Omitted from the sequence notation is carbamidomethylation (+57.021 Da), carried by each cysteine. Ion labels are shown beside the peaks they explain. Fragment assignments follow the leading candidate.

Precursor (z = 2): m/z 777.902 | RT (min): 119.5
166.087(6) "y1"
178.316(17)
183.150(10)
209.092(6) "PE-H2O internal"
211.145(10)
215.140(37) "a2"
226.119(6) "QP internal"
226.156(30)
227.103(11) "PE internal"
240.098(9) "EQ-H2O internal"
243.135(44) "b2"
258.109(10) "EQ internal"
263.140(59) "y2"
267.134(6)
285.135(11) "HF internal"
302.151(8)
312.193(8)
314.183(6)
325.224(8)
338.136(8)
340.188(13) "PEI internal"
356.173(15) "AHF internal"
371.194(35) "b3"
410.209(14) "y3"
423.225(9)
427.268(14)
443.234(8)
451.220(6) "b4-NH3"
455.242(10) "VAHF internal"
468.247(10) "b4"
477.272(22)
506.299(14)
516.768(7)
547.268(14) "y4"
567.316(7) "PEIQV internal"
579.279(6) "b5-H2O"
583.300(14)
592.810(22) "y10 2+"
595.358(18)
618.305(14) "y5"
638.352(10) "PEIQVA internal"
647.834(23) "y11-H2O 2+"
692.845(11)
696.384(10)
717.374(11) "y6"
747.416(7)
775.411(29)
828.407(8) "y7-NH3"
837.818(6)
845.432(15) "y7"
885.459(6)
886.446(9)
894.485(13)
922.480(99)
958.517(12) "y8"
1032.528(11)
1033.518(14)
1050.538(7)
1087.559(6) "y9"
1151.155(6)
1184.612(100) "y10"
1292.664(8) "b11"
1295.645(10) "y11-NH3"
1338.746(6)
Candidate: LEQPEIQVAHFPF (prob. 99%)
PTMs: none | Molecular formula: C74H107N17O20 | Matched intensity: 56% | Cleavages seen: 11 of 12 | Source protein: Alpha-2-antiplasmin (SERPINF2, P08697) | Location: 280-292 | Taxon: Homo sapiens | Measured neutral mass: 1553.789 Da | Order taken from the database: L1-E2

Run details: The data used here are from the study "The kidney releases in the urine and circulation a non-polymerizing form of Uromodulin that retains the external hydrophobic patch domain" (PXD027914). This one is from Homo sapiens. Conditions of this sample: method: Orbitrap Fusion Lumos, chymotrypsin digest, EThcD. The enzyme used for digestion was chymotrypsin. The experiment used HCD for fragmentation.